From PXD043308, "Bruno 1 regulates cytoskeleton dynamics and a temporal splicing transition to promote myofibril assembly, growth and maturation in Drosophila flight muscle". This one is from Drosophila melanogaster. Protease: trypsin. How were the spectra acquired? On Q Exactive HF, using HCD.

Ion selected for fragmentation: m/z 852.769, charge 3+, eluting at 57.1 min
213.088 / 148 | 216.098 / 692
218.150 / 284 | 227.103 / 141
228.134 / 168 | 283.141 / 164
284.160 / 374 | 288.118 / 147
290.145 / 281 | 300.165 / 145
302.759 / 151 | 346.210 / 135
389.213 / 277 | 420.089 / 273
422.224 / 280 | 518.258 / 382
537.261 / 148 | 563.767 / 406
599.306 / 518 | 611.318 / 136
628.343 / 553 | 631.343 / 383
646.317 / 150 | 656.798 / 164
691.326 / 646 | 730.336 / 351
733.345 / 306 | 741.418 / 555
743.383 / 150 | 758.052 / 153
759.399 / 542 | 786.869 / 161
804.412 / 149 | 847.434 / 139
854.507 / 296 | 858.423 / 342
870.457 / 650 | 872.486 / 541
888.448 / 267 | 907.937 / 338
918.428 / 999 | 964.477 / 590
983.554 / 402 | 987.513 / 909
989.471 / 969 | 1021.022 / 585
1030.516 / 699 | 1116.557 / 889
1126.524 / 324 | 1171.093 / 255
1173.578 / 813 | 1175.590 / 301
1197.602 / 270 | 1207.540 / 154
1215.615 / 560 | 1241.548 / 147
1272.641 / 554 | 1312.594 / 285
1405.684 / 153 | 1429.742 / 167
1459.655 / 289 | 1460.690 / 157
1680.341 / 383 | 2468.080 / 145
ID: SQNK[+58.0055]LLIEIFADHAGQSGGGEQAK
Confidence: 0.40
Also possible: something unlisted, 0.60
Peaks accounted for: [(918.43, "y10+"), (989.47, "y11+"), (216.10, "b2+"), (964.48, "y19++"), (1021.02, "y20++"), (563.77, "y12++"), (730.34, "y15++"), (907.94, "y18++"), (1126.52, "y12+"), (733.35, "y8+"), (1459.66, "y15+"), (1312.59, "y14+"), (218.15, "y2+"), (1171.09, "y22++"), (656.80, "y14++"), (786.87, "y16++"), (646.32, "y7+"), (1241.55, "y13+"), (611.32, "b5-H2O+"), (346.21, "y3+")]